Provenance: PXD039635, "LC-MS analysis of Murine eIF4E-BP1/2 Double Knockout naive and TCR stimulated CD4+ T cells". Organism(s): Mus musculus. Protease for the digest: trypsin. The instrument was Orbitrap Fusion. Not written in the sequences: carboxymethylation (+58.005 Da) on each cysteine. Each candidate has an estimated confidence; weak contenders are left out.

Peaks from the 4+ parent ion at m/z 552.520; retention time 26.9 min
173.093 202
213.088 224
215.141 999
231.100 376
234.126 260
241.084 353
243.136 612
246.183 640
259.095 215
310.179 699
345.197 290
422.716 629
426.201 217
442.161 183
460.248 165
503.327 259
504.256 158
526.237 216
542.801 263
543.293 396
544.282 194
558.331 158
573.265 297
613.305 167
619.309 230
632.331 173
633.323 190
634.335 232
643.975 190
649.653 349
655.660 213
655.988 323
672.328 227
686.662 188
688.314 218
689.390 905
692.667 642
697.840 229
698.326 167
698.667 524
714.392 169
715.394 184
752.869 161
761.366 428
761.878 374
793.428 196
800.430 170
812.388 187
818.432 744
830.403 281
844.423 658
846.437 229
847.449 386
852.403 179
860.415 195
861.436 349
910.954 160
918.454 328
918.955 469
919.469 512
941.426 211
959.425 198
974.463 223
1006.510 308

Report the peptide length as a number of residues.
Residues: 19.

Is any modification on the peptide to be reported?
The answer is no.

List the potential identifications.
IEENSLKEEESTEGEKEVK, 0.99

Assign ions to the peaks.
y2 = 246.183; y4 = 503.327; y6 = 689.390; y6 2+ = 345.197; y7 = 818.432; y8 = 919.469; y8 2+ = 460.248; y9 = 1006.510; y13 2+ = 761.366; y15 2+ = 861.436; y16 2+ = 918.454; y17 3+ = 655.660; y18 3+ = 698.667; b2 = 243.136; b5 = 573.265; y7-H2O = 800.430; y12-H2O 2+ = 688.314; y13-NH3 2+ = 752.869; y17-NH3 2+ = 974.463; a2 = 215.141; y16 2+ 13C = 918.955

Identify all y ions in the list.
y2, y4, y6, y7, y8, y9, y13, y15, y16, y17 and y18.

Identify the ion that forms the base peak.
The m/z 215.141 peak is a2, meaning the first 2 residues (IE), charge 1+, minus CO.

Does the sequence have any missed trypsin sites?
It contains 2, located after K7 and K16.